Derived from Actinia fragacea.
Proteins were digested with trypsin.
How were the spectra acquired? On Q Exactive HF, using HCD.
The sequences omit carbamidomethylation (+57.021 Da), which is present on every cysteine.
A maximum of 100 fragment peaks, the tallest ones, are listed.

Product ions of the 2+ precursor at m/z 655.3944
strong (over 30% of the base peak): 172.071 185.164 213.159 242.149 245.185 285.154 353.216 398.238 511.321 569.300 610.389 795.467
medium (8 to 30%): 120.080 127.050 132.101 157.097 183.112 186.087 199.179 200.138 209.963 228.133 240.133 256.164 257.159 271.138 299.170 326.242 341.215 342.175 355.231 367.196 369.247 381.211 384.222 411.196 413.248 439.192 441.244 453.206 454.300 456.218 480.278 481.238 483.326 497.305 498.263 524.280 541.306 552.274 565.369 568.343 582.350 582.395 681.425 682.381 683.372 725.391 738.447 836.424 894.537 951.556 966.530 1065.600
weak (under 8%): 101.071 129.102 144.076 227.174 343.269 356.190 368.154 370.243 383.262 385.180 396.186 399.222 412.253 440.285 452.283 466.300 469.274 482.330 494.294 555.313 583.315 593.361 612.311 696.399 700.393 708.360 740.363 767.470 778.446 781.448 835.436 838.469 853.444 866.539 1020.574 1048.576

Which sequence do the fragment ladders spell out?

Precursor m/z 655.3944, charge 2+, neutral mass 1308.774 Da.

From the C-terminus, the y series, with water plus one proton (19.018) as its origin:
y1 132.101: +113.083 = L/I
y2 245.185: +113.084 = L/I
y ion 700.393: +455.208 = a gap (residues unknown)
The last y ion falls 609.39 short of MH+, which corresponds to a gap (residues unknown)

b series, reading in from the N-terminus, initial value a proton (1.007):
b2 213.159: +212.152 = perhaps L/I + V (order unknown)
b3 326.242: +113.083 = L/I
b4 454.300: +128.058 = Q
b5 511.321: +57.021 = G
b6 610.389: +99.068 = V
b7 681.425: +71.036 = A
b8 738.447: +57.022 = G
b9 795.467: +57.020 = G
b10 894.537: +99.070 = V
b11 951.556: +57.019 = G
b12 1065.600: +114.044 = N
Last b -> MH+ - H2O (whole peptide): 226.17 = possibly L/I + L/I

Reading, N- to C-terminus: [212.152]LQGVAGGVGNLL (unresolved stretches are given as masses). Each L may be isoleucine.

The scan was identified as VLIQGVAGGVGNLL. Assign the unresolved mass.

212.152 = VL (calculated 212.152)
The whole peptide comes to 1308.777 Da, against 1308.774 measured.

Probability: 0.99
Assignments:
213.16  b(2)+
795.47  b(9)+
285.15  int(QGV)
245.19  y(2)+
185.16  a(2)+
610.39  b(6)+
398.24  y(4)-H2O+
511.32  b(5)+
894.54  b(10)+
326.24  b(3)+
951.56  b(11)+
681.43  b(7)+
1065.60  b(12)+
228.13  int(GVA)
132.10  y(1)+
454.30  b(4)+
271.14  int(VGN)
384.22  int(VGNL)
341.22  y(3)-H2O+
738.45  b(8)+
299.17  int(IQG)
582.40  a(6)+
355.23  int(LIQ)
683.37  y(8)-NH3+
483.33  a(5)+
186.09  int(AGG)
356.19  int(QGVA)
227.17  y(2)-H2O+
866.54  a(10)+
494.29  b(5)-NH3+
101.07  immonium Q
767.47  a(9)+
778.45  b(9)-NH3+
399.22  y(4)-NH3+
700.39  y(8)+
555.31  y(6)-NH3+
412.25  int(LIQG)
1048.58  b(12)-NH3+
593.36  b(6)-NH3+